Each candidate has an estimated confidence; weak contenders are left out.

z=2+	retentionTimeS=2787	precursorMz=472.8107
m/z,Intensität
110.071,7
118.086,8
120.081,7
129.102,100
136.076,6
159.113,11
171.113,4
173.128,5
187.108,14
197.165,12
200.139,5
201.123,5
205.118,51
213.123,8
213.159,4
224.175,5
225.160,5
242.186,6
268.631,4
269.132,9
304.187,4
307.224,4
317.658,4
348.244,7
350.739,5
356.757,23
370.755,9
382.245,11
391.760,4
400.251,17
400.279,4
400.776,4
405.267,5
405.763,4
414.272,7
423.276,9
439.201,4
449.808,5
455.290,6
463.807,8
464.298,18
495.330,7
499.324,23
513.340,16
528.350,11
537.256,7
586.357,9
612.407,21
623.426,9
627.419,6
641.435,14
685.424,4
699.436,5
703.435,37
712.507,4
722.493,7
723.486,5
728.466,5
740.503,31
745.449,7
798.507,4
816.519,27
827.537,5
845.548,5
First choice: KLGTKIVSV (prob. 0.99)
Modified residues: none | Molecular formula: C43H81N11O12 | Theoretical neutral mass: 943.6066 Da | Mass error: +0.2 ppm | Backbone bonds with an ion: 7 of 8 | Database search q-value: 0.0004 | Species: Homo sapiens
Fragment assignments: y1+ at 118.086, LG internal at 171.113, y2-H2O+ at 187.108, y2+ at 205.118, IV internal at 213.159, b2-H2O+ at 224.175, b2-NH3+ at 225.160, b2+ at 242.186, y3+ at 304.187, b7++ at 370.755, b4-H2O+ at 382.245, b4+ at 400.251, b8-H2O++ at 405.267, b8++ at 414.272, precursor-H2O++ at 463.807, precursor-NH3++ at 464.298, b5+ at 528.350, b6-H2O+ at 623.426, b6+ at 641.435, y7-H2O+ at 685.424, y7+ at 703.435, a7+ at 712.507, b7-H2O+ at 722.493, b7+ at 740.503, y8-H2O+ at 798.507, y8+ at 816.519, b8+ at 827.537

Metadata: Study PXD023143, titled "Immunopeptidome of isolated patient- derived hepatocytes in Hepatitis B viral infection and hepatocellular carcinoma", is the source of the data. Species: Homo sapiens. HLA-I immunoprecipitation from isolated hepatocytes; peptides eluted with 0.15% TFA, 10 kDa filtered, C18/HLB desalted; nanoLC (50 cm C18, 2 h gradient) on Orbitrap Fusion Lumos, positive mode, DDA with HCD fragmentation. Sample details: extract: HLA-I bound peptides (immunoprecipitation). Take into account that no protease digestion was applied to these peptides. Instrument: Orbitrap Fusion Lumos, HCD.